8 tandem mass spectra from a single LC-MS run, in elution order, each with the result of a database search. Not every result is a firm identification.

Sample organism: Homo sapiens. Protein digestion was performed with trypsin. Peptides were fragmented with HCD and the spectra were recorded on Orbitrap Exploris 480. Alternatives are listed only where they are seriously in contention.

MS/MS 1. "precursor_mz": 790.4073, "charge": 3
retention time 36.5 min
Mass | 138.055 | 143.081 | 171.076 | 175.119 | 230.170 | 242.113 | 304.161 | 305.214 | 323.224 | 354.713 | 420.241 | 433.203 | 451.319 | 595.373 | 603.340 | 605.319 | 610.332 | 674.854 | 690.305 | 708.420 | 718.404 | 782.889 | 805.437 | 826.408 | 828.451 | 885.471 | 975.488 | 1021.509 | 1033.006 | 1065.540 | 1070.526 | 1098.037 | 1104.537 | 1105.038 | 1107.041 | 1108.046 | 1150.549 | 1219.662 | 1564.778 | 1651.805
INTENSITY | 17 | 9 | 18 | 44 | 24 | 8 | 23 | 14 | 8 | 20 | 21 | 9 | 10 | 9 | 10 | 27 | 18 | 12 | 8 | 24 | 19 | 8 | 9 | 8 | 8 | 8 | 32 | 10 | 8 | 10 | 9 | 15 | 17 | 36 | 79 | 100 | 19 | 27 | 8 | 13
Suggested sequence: [+304.2071]-N[+0.9840]GQISSEEPK[+304.2071]QEEER
Chance of being right: 99%
Other candidates: n/a
Marked peaks: 175.119: y1, 304.161: y2, 305.214: tag ion, 420.241: b1, 433.203: y3, 605.319: b3, 610.332: y7²⁺, 674.854: y8²⁺, 690.305: y5, 718.404: b4, 782.889: y10²⁺, 805.437: b5, 826.408: y11²⁺, 975.488: y14²⁺, 1021.509: b7, 1150.549: b8, 1219.662: y7, 1564.778: y10, 1651.805: y11

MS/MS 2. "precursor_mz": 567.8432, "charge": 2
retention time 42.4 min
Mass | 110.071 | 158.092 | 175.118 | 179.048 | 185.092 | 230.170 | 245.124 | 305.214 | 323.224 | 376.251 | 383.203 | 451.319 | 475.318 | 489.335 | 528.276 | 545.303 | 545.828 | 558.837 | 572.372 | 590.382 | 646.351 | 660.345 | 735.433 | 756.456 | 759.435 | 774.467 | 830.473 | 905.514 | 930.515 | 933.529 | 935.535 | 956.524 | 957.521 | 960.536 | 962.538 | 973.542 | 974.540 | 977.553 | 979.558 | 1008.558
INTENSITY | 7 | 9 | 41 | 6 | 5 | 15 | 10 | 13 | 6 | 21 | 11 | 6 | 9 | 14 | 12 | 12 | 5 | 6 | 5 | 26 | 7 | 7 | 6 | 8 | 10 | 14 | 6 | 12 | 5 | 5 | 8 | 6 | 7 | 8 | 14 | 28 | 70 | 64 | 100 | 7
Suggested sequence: [+304.2071]-AITPSVSR
Chance of being right: 99%
Other candidates: n/a
Marked peaks: 158.092: y1-NH3, 175.118: y1, 245.124: y2-NH3, 305.214: tag ion, 376.251: b1, 489.335: b2, 528.276: y5-NH3, 545.303: y5, 558.837: p-H2O²⁺, 572.372: b3-H2O, 590.382: b3, 646.351: y6, 756.456: b5-H2O, 759.435: y7, 774.467: b5

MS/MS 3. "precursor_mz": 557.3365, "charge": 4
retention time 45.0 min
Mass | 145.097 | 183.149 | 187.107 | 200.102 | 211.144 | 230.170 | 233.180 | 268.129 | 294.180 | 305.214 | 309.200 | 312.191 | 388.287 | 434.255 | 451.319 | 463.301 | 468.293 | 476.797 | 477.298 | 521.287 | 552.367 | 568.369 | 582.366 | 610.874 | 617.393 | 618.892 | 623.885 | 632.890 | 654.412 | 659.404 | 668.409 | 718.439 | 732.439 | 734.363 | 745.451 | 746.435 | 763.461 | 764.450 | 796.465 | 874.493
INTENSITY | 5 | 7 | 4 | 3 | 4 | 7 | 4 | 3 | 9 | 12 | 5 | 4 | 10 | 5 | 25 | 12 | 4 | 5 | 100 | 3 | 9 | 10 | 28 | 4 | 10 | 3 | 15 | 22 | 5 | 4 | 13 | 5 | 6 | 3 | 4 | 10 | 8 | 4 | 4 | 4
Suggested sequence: [+304.2071]-ESK[+304.2071]PLTAQQT[-18.0106]TK[+304.2071]
Chance of being right: 85%
Other candidates: n/a
Marked peaks: 183.149: int PL-CO, 200.102: int AQ, 211.144: int PL, 294.180: int PLT-H2O, 305.214: tag ion, 309.200: y3-H2O²⁺, 312.191: int PLT, 434.255: b1, 451.319: y1, 468.293: b3-H2O²⁺, 477.298: b3²⁺, 521.287: b2, 552.367: y2, 582.366: b5²⁺, 617.393: y3-H2O, 623.885: b6-H2O²⁺, 632.890: b6²⁺, 659.404: b7-H2O²⁺, 668.409: b7²⁺, 732.439: b8²⁺, 745.451: y4-H2O, 746.435: y4-NH3, 763.461: y4, 796.465: b9²⁺, 874.493: y5-NH3

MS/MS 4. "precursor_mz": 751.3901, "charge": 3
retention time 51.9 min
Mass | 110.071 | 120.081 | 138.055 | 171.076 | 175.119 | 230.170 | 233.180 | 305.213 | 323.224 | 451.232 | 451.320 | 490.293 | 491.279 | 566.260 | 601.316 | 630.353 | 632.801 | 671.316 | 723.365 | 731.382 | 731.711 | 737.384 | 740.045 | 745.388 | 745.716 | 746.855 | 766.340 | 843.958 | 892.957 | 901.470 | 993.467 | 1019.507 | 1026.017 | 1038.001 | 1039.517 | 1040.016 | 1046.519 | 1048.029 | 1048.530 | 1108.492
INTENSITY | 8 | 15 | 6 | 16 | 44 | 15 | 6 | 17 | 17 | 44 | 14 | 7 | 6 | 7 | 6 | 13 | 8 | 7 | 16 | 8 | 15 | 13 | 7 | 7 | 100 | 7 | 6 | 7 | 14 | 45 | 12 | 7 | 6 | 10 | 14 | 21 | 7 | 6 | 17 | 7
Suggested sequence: [+304.2071]-ARVEVERDNLAEDIM[+31.9898]R
Chance of being right: 85%
Other candidates: n/a
Marked peaks: 175.119: y1, 305.213: tag ion, 451.232: y3, 566.260: y4, 630.353: b8²⁺, 632.801: y10²⁺, 745.388: p-H2O³⁺, 745.716: p-NH3³⁺, 746.855: y12²⁺, 766.340: y6, 843.958: b12²⁺, 892.957: b13-NH3²⁺, 901.470: b13²⁺, 993.467: y8, 1108.492: y9

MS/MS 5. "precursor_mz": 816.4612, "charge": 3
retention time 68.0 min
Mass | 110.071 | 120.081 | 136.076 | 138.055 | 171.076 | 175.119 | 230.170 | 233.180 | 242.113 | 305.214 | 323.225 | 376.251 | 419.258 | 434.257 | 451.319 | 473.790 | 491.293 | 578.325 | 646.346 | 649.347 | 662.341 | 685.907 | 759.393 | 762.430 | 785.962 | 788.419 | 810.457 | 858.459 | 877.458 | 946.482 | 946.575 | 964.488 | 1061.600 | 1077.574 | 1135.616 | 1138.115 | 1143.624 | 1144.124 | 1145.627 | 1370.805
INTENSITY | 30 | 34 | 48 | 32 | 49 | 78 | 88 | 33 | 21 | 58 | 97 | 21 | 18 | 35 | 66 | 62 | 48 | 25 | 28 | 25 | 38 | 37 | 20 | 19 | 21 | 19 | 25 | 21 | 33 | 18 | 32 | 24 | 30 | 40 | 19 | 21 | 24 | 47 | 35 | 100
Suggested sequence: [+304.2071]-ETNLDSLPLVD[+14.0157]THSK[+304.2071]R
Chance of being right: 40%
Other candidates: [+304.2071]-ETNLDSLPLVDTHSK[+304.2071]R[+14.0157], probability 25%
Localization is not certain.
Marked peaks (first sequence): 110.071: imm(H), 175.119: y1, 305.214: tag ion, 434.257: b1, 649.347: b3, 685.907: y9²⁺, 762.430: b4, 785.962: y11²⁺, 810.457: p-H2O³⁺, 877.458: b5, 946.482: b6-H2O, 964.488: b6, 1061.600: y6, 1077.574: b7, 1370.805: y9

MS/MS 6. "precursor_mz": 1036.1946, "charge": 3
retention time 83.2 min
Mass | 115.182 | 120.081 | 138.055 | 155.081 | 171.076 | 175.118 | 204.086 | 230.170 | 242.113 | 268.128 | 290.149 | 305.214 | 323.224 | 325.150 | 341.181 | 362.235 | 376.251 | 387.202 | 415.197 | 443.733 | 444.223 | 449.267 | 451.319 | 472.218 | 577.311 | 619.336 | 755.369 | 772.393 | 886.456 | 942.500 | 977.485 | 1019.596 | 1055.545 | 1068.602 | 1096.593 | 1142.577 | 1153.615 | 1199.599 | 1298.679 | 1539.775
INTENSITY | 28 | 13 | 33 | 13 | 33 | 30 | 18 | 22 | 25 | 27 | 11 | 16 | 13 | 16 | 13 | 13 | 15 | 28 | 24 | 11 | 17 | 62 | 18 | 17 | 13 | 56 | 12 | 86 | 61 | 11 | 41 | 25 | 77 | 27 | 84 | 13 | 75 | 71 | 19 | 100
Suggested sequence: [+304.2071]-GSP[+15.9949]GPP[+15.9949]GPIGPP[+15.9949]GFP[+15.9949]GAVGSP[+15.9949]GLP[+15.9949]GLQGER
Chance of being right: 35%
Other candidates: n/a
Marked peaks: 120.081: imm(F), 155.081: int GP, 171.076: int P[+15.9949]G, 175.118: y1, 242.113: int P[+15.9949]GA, 268.128: int P[+15.9949]GP, 305.214: tag ion, 325.150: int GPP[+15.9949]G, 341.181: int P[+15.9949]GAV, 362.235: b1, 415.197: int PP[+15.9949]GF, 449.267: b2, 472.218: y4-NH3, 619.336: b4, 755.369: y7-NH3, 772.393: y7, 886.456: b7, 942.500: y9, 977.485: y20²⁺, 1055.545: y10, 1068.602: a9, 1096.593: b9, 1142.577: y11, 1153.615: b10, 1199.599: y12, 1539.775: y16

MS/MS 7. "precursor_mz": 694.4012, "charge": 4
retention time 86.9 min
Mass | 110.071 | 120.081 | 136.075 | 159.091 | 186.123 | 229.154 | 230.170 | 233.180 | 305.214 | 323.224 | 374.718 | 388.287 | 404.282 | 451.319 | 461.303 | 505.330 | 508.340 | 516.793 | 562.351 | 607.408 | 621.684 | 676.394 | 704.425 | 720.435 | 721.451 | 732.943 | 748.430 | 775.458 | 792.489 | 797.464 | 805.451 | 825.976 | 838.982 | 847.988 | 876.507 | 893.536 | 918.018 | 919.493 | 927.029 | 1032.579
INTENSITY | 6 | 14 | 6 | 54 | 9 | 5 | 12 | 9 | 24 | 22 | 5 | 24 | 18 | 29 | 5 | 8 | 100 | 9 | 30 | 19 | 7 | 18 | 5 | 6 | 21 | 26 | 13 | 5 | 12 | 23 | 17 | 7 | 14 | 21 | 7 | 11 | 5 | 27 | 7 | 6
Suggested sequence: [+304.2071]-VTGWGNLK[+304.2071]ETWTANVGK[+304.2071] isolated at M+1
Chance of being right: 99%
Other candidates: n/a
Marked peaks: 159.091: imm(W), 305.214: tag ion, 404.282: b1, 451.319: y1, 505.330: b2, 508.340: y2, 562.351: b3, 607.408: y3, 704.425: y4-NH3, 720.435: a4, 721.451: y4, 732.943: b8²⁺, 748.430: b4, 775.458: y5-NH3, 792.489: y5, 797.464: b9²⁺, 805.451: b5, 838.982: b10-H2O²⁺, 847.988: b10²⁺, 876.507: y6-NH3, 893.536: y6, 919.493: b6, 1032.579: b7

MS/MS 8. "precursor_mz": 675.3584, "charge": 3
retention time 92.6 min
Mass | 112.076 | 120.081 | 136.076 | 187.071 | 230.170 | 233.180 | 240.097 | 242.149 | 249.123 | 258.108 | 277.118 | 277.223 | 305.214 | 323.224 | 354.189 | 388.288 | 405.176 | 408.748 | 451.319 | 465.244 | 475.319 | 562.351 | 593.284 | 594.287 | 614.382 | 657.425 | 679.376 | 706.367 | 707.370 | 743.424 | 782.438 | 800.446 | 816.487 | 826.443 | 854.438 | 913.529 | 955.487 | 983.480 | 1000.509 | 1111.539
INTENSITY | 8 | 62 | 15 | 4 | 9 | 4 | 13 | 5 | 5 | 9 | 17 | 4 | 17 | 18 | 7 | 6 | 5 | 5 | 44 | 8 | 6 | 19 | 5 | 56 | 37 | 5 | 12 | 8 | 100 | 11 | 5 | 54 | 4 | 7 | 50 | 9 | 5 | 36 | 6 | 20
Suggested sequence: [+304.2071]-C[+57.0215]ELFEQLGEYK[+304.2071]
Chance of being right: 99%
Other candidates: n/a
Marked peaks: 120.081: imm(F), 136.076: imm(Y), 187.071: int GE, 240.097: int EQ-H2O, 242.149: int QL, 249.123: int FE-CO, 258.108: int EQ, 277.118: int FE, 305.214: tag ion, 405.176: int FEQ, 451.319: y1, 465.244: b1, 594.287: b2, 614.382: y2, 679.376: a3, 707.370: b3, 743.424: y3, 782.438: y4-H2O, 800.446: y4, 826.443: a4, 854.438: b4, 913.529: y5, 955.487: a5, 983.480: b5, 1111.539: b6